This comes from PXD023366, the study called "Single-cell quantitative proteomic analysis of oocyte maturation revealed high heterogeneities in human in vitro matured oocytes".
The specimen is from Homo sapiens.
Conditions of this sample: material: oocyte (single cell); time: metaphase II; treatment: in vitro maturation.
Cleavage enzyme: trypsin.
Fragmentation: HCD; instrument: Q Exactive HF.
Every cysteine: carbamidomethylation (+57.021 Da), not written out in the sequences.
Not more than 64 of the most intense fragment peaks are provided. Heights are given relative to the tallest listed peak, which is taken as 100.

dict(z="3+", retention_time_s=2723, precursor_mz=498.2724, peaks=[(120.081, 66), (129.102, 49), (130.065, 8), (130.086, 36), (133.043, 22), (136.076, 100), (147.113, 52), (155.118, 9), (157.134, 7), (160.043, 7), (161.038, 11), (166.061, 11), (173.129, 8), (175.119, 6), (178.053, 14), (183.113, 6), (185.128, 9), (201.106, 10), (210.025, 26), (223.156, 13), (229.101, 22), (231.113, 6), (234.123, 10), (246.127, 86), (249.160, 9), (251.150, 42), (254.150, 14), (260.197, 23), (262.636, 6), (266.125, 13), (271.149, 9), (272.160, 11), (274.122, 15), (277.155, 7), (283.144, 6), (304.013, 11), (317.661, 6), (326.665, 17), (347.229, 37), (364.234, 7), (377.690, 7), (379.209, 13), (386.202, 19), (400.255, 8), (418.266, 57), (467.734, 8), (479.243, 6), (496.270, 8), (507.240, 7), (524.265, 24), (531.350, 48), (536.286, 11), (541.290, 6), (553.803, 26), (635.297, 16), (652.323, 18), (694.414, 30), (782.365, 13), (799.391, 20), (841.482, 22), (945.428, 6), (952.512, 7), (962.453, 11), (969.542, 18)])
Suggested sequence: CLLHQFYLASLK (prob. 0.99)
Elemental formula: C70H109N17O17S; Share of listed intensity explained: 80%; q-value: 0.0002; Source protein: Zona pellucida sperm-binding protein 2 (ZP2, Q05996); Position in protein: 329-340; Order not shown by the fragments: C1-L2
Assigned peaks: 136.076 immonium Y | 246.127 a2 | 120.081 immonium F | 418.266 y4 | 147.113 y1 | 129.102 y1-H2O | 531.350 y5 | 251.150 int(LH) | 347.229 y3 | 130.086 y1-NH3 | 694.414 y6 | 553.803 y9++ | 524.265 b4 | 260.197 y2 | 133.043 a1 | 841.482 y7 | 799.391 b6 | 969.542 y8 | 652.323 b5 | 326.665 b5++ | 635.297 b5-NH3 | 274.122 b2 | 254.150 int(LAS-H2O) | 266.125 int(HQ) | 782.365 b6-NH3 | 379.209 int(LHQ) | 223.156 int(LH-CO) | 272.160 int(LAS) | 962.453 b7 | 185.128 int(LA) | 249.160 int(YL-CO) | 400.255 y4-H2O | 496.270 a4 | 157.134 int(LA-CO) | 952.512 y8-NH3 | 364.234 int(LLH) | 277.155 int(YL) | 945.428 b7-NH3 | 262.636 b4++ | 317.661 b5-H2O++